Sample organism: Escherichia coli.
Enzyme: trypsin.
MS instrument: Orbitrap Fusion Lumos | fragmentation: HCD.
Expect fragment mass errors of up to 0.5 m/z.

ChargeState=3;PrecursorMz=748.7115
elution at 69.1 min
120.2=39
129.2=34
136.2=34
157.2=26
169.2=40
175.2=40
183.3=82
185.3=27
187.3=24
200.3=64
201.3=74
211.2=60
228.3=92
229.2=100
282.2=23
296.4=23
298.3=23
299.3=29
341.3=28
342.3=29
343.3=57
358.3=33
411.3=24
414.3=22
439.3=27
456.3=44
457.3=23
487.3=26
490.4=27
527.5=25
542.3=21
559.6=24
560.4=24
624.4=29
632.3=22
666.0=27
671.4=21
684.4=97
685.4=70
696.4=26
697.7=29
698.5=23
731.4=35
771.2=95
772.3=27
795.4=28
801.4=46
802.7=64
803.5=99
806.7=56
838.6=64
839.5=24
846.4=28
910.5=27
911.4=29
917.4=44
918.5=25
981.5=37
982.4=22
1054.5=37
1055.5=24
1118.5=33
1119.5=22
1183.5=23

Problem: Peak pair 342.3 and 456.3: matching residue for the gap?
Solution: Observed 114.0, residue mass 114.0, matched to asparagine (N).

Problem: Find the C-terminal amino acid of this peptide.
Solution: R (arginine).

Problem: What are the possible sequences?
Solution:
  IDINIAPLFEHADVLM[+15.9949]C[+57.0215]TR - almost certain, 99%

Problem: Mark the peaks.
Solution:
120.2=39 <imm F>
129.2=34 <unassigned>
136.2=34 <unassigned>
157.2=26 <y1-H2O>
169.2=40 <unassigned>
175.2=40 <y1>
183.3=82 <unassigned>
185.3=27 <unassigned>
187.3=24 <unassigned>
200.3=64 <unassigned>
201.3=74 <a2>
211.2=60 <b2-H2O>
228.3=92 <unassigned>
229.2=100 <b2>
282.2=23 <unassigned>
296.4=23 <unassigned>
298.3=23 <unassigned>
299.3=29 <unassigned>
341.3=28 <unassigned>
342.3=29 <b3>
343.3=57 <unassigned>
358.3=33 <unassigned>
411.3=24 <unassigned>
414.3=22 <unassigned>
439.3=27 <b4-NH3>
456.3=44 <b4>
457.3=23 <unassigned>
487.3=26 <unassigned>
490.4=27 <b9-H2O++>
527.5=25 <unassigned>
542.3=21 <unassigned>
559.6=24 <y14+++ or y9++>
560.4=24 <unassigned>
624.4=29 <y10++>
632.3=22 <b11++>
666.0=27 <unassigned>
671.4=21 <unassigned>
684.4=97 <unassigned>
685.4=70 <unassigned>
696.4=26 <y5>
697.7=29 <y11++>
698.5=23 <unassigned>
731.4=35 <unassigned>
771.2=95 <unassigned>
772.3=27 <unassigned>
795.4=28 <y6>
801.4=46 <unassigned>
802.7=64 <y13++>
803.5=99 <unassigned>
806.7=56 <unassigned>
838.6=64 <y14++>
839.5=24 <unassigned>
846.4=28 <unassigned>
910.5=27 <y7>
911.4=29 <unassigned>
917.4=44 <unassigned>
918.5=25 <unassigned>
981.5=37 <y8>
982.4=22 <y8 13C>
1054.5=37 <unassigned>
1055.5=24 <unassigned>
1118.5=33 <y9>
1119.5=22 <y9 13C>
1183.5=23 <unassigned>

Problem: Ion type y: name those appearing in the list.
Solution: y1, y5, y6, y7, y8, y9, y10, y11, y13 and y14.

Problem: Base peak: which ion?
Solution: Assignment for m/z 229.2: b2, i.e. the first 2 residues (ID), charge 1+.

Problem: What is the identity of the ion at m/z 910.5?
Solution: m/z 910.5 represents y7, namely the last 7 residues (DVLMCTR), charge 1+.

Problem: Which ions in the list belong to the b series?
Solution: b2, b3, b4 and b11.